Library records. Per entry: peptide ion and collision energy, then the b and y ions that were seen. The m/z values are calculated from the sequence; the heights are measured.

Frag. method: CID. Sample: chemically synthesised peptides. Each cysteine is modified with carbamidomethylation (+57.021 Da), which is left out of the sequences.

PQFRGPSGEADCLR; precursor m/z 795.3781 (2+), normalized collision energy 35
<peaks>
226.119 / 0.02 <b2>
288.203 / 0.01 <y2>
373.187 / 0.03 <b3>
414.212 / 0.01 <b8²⁺>
448.234 / 0.67 <y3>
478.733 / 0.01 <b9²⁺>
514.251 / 0.02 <b10²⁺>
529.288 / 0.13 <b4>
563.261 / 0.04 <y4>
571.765 / 0.02 <b11²⁺>
586.310 / 0.04 <b5>
609.288 / 0.03 <y11²⁺>
634.298 / 0.24 <y5>
651.780 / 0.03 <b12²⁺>
683.362 / 0.09 <b6>
708.322 / 0.02 <b13²⁺>
746.852 / 0.04 <y13²⁺>
763.340 / 0.30 <y6>
770.394 / 0.04 <b7>
820.362 / 0.06 <y7>
827.416 / 0.03 <b8>
907.394 / 0.01 <y8>
956.458 / 0.29 <b9>
1004.447 / 0.11 <y9>
1027.496 / 0.06 <b10>
1061.468 / 0.40 <y10>
1142.522 / 1.00 <b11>
1302.553 / 0.02 <b12>
1415.637 / 0.08 <b13>
</peaks>

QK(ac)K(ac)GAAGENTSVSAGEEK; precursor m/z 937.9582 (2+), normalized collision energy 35
<peaks>
276.155 / 0.03 <y2>
299.171 / 0.05 <b2>
405.198 / 0.01 <y3>
462.219 / 0.15 <y4>
469.277 / 0.08 <b3>
526.298 / 0.02 <b4>
533.257 / 0.14 <y5>
597.336 / 0.03 <b5>
604.276 / 0.02 <y12²⁺>
620.289 / 1.00 <y6>
639.794 / 0.02 <y13²⁺>
668.373 / 0.09 <b6>
671.833 / 0.02 <b13²⁺>
703.823 / 0.01 <y15²⁺>
719.357 / 0.16 <y7>
725.394 / 0.04 <b7>
735.863 / 0.03 <b15²⁺>
788.876 / 0.15 <y16²⁺>
806.389 / 0.19 <y8>
854.437 / 0.07 <b8>
873.929 / 0.10 <y17²⁺>
907.437 / 0.20 <y9>
968.480 / 0.03 <b9>
1021.480 / 0.31 <y10>
1069.527 / 0.02 <b10>
1150.522 / 0.10 <y11>
1156.559 / 0.03 <b11>
1207.544 / 0.70 <y12>
1255.628 / 0.13 <b12>
1278.581 / 0.52 <y13>
1342.660 / 0.01 <b13>
1349.618 / 0.10 <y14>
1406.639 / 0.43 <y15>
1413.697 / 0.05 <b14>
1576.745 / 0.16 <y16>
1599.761 / 0.02 <b16>
1728.803 / 0.02 <b17>
</peaks>

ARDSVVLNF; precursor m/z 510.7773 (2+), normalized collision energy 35
<peaks>
166.086 / 0.19 <y1>
228.146 / 0.13 <b2>
280.129 / 0.45 <y2>
371.216 / 0.12 <b7²⁺>
393.213 / 0.48 <y3>
428.238 / 0.87 <b8²⁺>
430.204 / 0.02 <b4>
475.259 / 0.02 <y8²⁺>
492.282 / 0.34 <y4>
529.273 / 0.28 <b5>
628.341 / 0.74 <b6>
741.425 / 1.00 <b7>
855.468 / 0.53 <b8>
</peaks>

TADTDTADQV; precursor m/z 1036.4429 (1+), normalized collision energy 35
<peaks>
288.119 / 0.01 <b3>
389.167 / 0.01 <b4>
504.194 / 0.05 <b5>
605.241 / 0.11 <b6>
648.284 / 0.02 <y6>
676.278 / 0.25 <b7>
749.331 / 0.10 <y7>
791.305 / 0.51 <b8>
864.358 / 0.14 <y8>
919.364 / 1.00 <b9>
</peaks>

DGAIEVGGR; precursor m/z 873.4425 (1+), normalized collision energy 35
<peaks>
388.230 / 0.08 <y4>
486.219 / 0.02 <b5>
701.394 / 0.02 <y7>
758.416 / 1.00 <y8>
</peaks>

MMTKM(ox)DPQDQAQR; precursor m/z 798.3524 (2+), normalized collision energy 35
<peaks>
303.178 / 0.01 <y2>
364.136 / 0.05 <b3>
374.215 / 0.05 <y3>
490.206 / 0.01 <b8²⁺>
492.231 / 0.05 <b4>
502.273 / 0.30 <y4>
617.300 / 0.13 <y5>
639.266 / 0.05 <b5>
667.312 / 0.18 <y11²⁺>
711.297 / 0.03 <b12²⁺>
732.832 / 0.06 <y12²⁺>
745.359 / 0.01 <y6>
754.293 / 0.59 <b6>
842.411 / 1.00 <y7>
957.438 / 0.16 <y8>
1094.432 / 0.24 <b9>
1104.474 / 0.20 <y9>
1232.569 / 0.01 <y10>
1421.586 / 0.03 <b12>
</peaks>

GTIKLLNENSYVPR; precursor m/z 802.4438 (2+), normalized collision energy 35
<peaks>
272.160 / 0.25 <b3>
371.240 / 0.13 <y3>
400.255 / 0.04 <b4>
489.736 / 0.01 <y8²⁺>
513.340 / 0.26 <b5>
534.303 / 0.09 <y4>
535.796 / 0.03 <b10²⁺>
602.820 / 0.02 <y10²⁺>
617.327 / 0.02 <b11²⁺>
621.336 / 0.14 <y5>
626.424 / 0.21 <b6>
666.867 / 0.62 <y11²⁺>
715.388 / 0.06 <b13²⁺>
723.409 / 0.30 <y12²⁺>
735.378 / 0.28 <y6>
740.466 / 0.08 <b7>
773.933 / 0.21 <y13²⁺>
864.421 / 0.28 <y7>
869.509 / 0.08 <b8>
978.464 / 0.81 <y8>
983.552 / 0.04 <b9>
1070.584 / 0.04 <b10>
1091.548 / 1.00 <y9>
1204.632 / 0.70 <y10>
1233.647 / 0.10 <b11>
1332.716 / 0.37 <b12>
1429.769 / 0.08 <b13>
</peaks>

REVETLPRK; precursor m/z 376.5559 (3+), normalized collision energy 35
<peaks>
200.637 / 0.10 <y3²⁺>
257.179 / 0.05 <y4²⁺>
286.151 / 0.03 <b2>
303.214 / 0.01 <y2>
307.703 / 0.19 <y5²⁺>
308.158 / 0.10 <b5²⁺>
364.701 / 0.05 <b6²⁺>
385.219 / 0.10 <b3>
400.267 / 1.00 <y3>
421.758 / 0.01 <y7²⁺>
486.280 / 0.01 <y8²⁺>
491.277 / 0.05 <b8²⁺>
513.351 / 0.07 <y4>
514.262 / 0.28 <b4>
614.398 / 0.07 <y5>
615.310 / 0.37 <b5>
728.394 / 0.03 <b6>
</peaks>

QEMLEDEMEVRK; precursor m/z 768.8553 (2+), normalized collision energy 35
<peaks>
258.108 / 0.07 <b2>
303.214 / 0.24 <y2>
389.149 / 0.15 <b3>
402.282 / 0.35 <y3>
453.721 / 0.03 <y7²⁺>
502.233 / 0.07 <b4>
518.242 / 0.07 <y8²⁺>
531.325 / 0.34 <y4>
574.784 / 0.09 <y9²⁺>
631.276 / 0.12 <b5>
640.305 / 0.81 <y10²⁺>
662.365 / 0.50 <y5>
695.802 / 0.80 <b11²⁺>
704.826 / 0.21 <y11²⁺>
746.303 / 0.49 <b6>
791.408 / 1.00 <y6>
875.345 / 0.08 <b7>
906.435 / 0.69 <y7>
1006.386 / 0.04 <b8>
1035.478 / 0.59 <y8>
1135.428 / 0.06 <b9>
1148.562 / 0.36 <y9>
1234.497 / 0.07 <b10>
1279.602 / 0.21 <y10>
1390.598 / 0.03 <b11>
1408.645 / 0.05 <y11>
</peaks>

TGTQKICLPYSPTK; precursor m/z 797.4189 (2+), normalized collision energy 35
<peaks>
248.160 / 0.01 <y2>
260.124 / 0.02 <b3>
345.213 / 0.21 <y3>
388.183 / 0.08 <b4>
432.245 / 0.14 <y4>
483.242 / 0.01 <y8²⁺>
516.278 / 0.13 <b5>
595.309 / 0.05 <y5>
603.831 / 0.05 <y10²⁺>
625.316 / 0.02 <b11²⁺>
629.362 / 0.33 <b6>
667.860 / 0.04 <y11²⁺>
692.361 / 1.00 <y6>
718.384 / 0.13 <y12²⁺>
724.366 / 0.01 <b13²⁺>
746.895 / 0.05 <y13²⁺>
789.392 / 0.24 <b7>
805.445 / 0.11 <y7>
902.476 / 0.50 <b8>
965.476 / 0.89 <y8>
999.529 / 0.03 <b9>
1078.560 / 0.81 <y9>
1162.593 / 0.14 <b10>
1206.655 / 0.22 <y10>
1249.625 / 0.24 <b11>
1334.714 / 0.03 <y11>
1447.725 / 0.02 <b13>
</peaks>